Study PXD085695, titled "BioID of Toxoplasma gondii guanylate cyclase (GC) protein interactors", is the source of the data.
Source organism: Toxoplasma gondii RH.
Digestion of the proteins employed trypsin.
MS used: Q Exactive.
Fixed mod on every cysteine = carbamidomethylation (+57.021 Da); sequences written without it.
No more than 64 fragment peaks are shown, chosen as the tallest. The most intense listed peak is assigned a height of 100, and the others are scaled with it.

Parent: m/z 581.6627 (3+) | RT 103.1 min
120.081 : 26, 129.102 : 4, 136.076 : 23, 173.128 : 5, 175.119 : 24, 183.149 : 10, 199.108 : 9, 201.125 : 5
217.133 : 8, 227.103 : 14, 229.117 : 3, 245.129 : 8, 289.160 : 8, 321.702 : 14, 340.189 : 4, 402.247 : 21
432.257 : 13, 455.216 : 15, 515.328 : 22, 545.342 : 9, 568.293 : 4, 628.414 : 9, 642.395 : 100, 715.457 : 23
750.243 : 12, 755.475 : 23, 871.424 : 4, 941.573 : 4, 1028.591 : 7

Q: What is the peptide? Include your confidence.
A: FPELDLSSVLPIKER
Probability: 99%

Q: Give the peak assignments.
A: 120.081 [immonium F], 173.128 [LS-CO internal], 175.119 [y1], 199.108 [PE-CO internal], 201.125 [LS internal], 217.133 [a2], 227.103 [PE internal], 229.117 [LD internal], 245.129 [b2], 321.702 [y5++], 340.189 [PEL internal], 432.257 [y3], 455.216 [PELD internal], 545.342 [y4], 642.395 [y5], 755.475 [y6], 871.424 [b8-H2O], 941.573 [y8]
Looks chimeric with: M[Oxidation]PCTEDYLSLILNR/3 at m/z 580.95, with 289.160 [y2], 402.247 [y3], 515.328 [y4], 628.414 [y5], 750.243 [b6]